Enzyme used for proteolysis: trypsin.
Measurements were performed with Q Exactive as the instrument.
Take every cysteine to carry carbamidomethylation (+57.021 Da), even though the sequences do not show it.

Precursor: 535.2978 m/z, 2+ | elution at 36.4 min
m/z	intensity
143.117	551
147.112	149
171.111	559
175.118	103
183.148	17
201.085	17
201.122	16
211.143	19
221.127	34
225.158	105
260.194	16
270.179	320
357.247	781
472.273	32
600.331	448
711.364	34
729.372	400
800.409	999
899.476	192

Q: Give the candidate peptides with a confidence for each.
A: GLVAEGADPLK
Reliability: near certain

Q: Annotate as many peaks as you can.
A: 147.112: y1 +K | 260.194: y2 +L | 357.247: y3 +P | 472.273: y4 +D | 600.331: y6 +GA | 729.372: y7 +E | 800.409: y8 +A | 899.476: y9 +V | 171.111: b2 +GL | 270.179: b3 +V | 711.364: y7-H2O | 143.117: a2 | 183.148: PL-CO internal | 201.085: AE internal | 211.143: PL internal

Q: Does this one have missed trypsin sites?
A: No.

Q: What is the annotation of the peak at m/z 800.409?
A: At m/z 800.409: y8, corresponding to the last 8 residues (AEGADPLK), charge 1+.

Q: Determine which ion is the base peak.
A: For m/z 800.409, the assignment is y8: the last 8 residues (AEGADPLK), charge 1+.